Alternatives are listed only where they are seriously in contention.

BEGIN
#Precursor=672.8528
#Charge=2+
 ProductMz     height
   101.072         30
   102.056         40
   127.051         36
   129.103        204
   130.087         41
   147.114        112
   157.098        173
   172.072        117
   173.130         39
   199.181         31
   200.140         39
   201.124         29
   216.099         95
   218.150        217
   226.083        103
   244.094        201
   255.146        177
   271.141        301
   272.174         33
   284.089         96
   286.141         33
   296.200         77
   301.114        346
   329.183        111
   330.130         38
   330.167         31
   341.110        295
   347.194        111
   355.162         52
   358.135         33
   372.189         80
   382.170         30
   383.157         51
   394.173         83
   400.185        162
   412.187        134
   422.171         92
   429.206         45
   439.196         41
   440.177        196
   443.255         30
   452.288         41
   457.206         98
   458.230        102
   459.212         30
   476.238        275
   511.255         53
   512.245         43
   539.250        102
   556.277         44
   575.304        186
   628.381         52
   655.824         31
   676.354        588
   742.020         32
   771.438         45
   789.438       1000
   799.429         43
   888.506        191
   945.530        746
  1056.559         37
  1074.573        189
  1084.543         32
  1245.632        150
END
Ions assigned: no assignments
Leading candidate: not identified

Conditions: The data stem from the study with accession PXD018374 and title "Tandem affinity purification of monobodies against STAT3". Organism of origin: Homo sapiens. These spectra were measured on Q Exactive.